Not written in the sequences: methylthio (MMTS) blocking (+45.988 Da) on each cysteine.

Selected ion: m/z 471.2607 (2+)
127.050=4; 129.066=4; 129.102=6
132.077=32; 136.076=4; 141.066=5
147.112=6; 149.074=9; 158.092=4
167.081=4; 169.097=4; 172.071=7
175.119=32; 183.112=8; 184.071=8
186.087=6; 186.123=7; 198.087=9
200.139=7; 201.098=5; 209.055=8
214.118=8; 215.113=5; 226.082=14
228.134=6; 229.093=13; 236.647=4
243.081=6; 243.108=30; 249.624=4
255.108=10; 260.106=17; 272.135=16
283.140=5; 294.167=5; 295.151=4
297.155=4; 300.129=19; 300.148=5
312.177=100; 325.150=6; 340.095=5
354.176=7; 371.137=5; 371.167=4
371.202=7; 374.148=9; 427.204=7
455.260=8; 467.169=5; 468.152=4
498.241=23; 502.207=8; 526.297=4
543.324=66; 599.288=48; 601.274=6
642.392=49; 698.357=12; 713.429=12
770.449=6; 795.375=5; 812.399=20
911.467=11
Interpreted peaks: y1 (175.12); y5 (543.32); y6 (642.39); y7 (713.43); y8 (770.45); b3 (172.07); b4 (229.09); b5 (300.13); y1-17 (158.09); y4-17 (455.26); y5-17 (526.30); a4 (201.10); a5 (272.14); GGA internal (186.09); GAV internal (228.13); GGGA internal (243.11)
Best hit: GGGGAVAPSIR, probability 99%
Monoisotopic mass: 940.5090 Da; Error: -2.3 ppm; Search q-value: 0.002; Neutral mass: 940.507 Da; Peptide ends: one end was not made by the enzyme; Order taken from the database: A7-I10

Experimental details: Organism of origin: Marchantia polymorpha. Peptides were generated by digestion with trypsin. Mass spectrometer: Orbitrap Exploris 480. Fragmentation method: HCD.